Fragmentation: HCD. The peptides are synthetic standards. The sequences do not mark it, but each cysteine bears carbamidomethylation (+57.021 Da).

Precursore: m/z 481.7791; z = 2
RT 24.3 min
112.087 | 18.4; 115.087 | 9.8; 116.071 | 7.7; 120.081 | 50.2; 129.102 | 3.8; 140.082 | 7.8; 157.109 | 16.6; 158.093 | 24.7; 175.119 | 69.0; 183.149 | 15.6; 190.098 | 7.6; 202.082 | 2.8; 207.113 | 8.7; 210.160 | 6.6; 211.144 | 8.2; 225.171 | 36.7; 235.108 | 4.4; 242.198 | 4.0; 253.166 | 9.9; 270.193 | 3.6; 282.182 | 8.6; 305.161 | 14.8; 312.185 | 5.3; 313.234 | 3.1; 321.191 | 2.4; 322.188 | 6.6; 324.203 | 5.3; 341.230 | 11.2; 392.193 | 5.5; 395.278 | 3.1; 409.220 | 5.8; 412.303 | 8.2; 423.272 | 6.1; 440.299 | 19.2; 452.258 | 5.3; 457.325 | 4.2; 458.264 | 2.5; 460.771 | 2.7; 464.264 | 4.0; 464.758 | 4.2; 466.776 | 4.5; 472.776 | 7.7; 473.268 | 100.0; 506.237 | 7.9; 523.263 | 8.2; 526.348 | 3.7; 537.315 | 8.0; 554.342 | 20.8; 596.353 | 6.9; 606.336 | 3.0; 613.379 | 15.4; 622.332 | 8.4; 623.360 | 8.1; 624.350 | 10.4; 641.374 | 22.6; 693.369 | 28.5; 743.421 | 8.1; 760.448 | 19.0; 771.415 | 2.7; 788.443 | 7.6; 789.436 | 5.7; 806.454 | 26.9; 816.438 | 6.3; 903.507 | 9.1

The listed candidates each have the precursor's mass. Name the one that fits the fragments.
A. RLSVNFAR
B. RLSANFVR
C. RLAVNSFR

RLAVNSFR, option C.

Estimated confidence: 99%
Fragment matches:
| m/z | ion |
|---|---|
| 175.119 | y1 |
| 322.188 | y2 |
| 409.220 | y3 |
| 523.263 | y4 |
| 622.332 | y5 |
| 693.369 | y6 |
| 806.454 | y7 |
| 270.193 | b2 |
| 341.230 | b3 |
| 440.299 | b4 |
| 554.342 | b5 |
| 641.374 | b6 |
| 321.191 | b6 2+ |
| 788.443 | b7 |
| 157.109 | y1-H2O |
| 158.093 | y1-NH3 |
| 305.161 | y2-NH3 |
| 392.193 | y3-NH3 |
| 506.237 | y4-NH3 |
| 253.166 | b2-NH3 |
| 324.203 | b3-NH3 |
| 423.272 | b4-NH3 |
| 537.315 | b5-NH3 |
| 623.360 | b6-H2O |
| 624.350 | b6-NH3 |
| 312.185 | b6-H2O 2+ |
| 771.415 | b7-NH3 |
| 242.198 | a2 |
| 313.234 | a3 |
| 412.303 | a4 |
| 526.348 | a5 |
| 613.379 | a6 |
| 760.448 | a7 |
| 472.776 | precursor-H2O 2+ |
| 473.268 | precursor-NH3 2+ |
| 202.082 | int. NS |
| 207.113 | int. SF-CO |
| 235.108 | int. SF |
| 112.087 | imm(R-NH3) |
| 120.081 | imm(F) |